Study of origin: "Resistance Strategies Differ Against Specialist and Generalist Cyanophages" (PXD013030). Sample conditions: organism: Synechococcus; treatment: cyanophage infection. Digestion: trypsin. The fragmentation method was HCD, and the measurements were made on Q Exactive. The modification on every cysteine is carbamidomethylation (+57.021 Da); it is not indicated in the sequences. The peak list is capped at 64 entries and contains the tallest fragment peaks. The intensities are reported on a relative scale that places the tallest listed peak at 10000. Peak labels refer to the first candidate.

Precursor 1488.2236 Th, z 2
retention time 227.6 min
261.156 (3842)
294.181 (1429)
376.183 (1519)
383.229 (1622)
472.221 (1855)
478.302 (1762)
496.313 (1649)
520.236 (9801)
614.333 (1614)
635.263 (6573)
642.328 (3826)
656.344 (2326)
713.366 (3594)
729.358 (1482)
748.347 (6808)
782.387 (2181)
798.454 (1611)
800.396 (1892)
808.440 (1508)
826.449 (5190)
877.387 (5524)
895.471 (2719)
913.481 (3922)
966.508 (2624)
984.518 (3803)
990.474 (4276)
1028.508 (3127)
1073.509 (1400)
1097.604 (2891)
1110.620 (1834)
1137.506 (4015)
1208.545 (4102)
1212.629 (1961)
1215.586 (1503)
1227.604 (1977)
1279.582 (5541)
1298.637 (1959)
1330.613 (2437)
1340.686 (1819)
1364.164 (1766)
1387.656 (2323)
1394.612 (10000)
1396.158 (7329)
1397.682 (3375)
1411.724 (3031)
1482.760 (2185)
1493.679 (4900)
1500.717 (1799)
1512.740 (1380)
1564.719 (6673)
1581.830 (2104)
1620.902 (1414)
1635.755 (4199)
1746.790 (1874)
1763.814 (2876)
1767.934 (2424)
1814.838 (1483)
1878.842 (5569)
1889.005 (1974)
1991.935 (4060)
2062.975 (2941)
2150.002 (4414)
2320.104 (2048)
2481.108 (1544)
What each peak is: 1394.612 y13; 520.236 y5; 1396.158 y27^2; 748.347 y7; 1564.719 y15; 635.263 y6; 1878.842 y18; 1279.582 y12; 877.387 y8; 826.449 b8; 1493.679 y14; 2150.002 y21; 990.474 y9; 1635.755 y16; 1208.545 y11; 1991.935 y19; 1137.506 y10; 913.481 b9; 261.156 y2; 642.328 int(PTLCGL); 984.518 b10; 713.366 b7; 1411.724 b14; 2062.975 y20; 1097.604 b11; 1763.814 y17; 895.471 b9-H2O; 966.508 b10-H2O; 1330.613 y13-CH4SO; 656.344 b6; 1387.656 y27-NH3^2; 1482.760 b15; 1581.830 b16; 2320.104 y23; 1212.629 b12; 1746.790 y17-NH3; 472.221 int(PTLC); 1340.686 b13; 1500.717 y15-CH4SO; 1364.164 y27-CH4SO^2; 478.302 b5-H2O; 496.313 b5; 383.229 b4; 798.454 a8; 376.183 y3; 808.440 b8-H2O; 1215.586 y12-CH4SO; 1814.838 y18-CH4SO; 1073.509 y10-CH4SO
Top candidate: IAPTLCGLSALDQAAVDAAM(ox)LELDGSDNK
Confidence: very strong, 99%
PTMs: oxidation on M20 | Elemental formula: C124H207N33O47S2 | Explained intensity: 85% | Backbone bonds with an ion: 24 of 28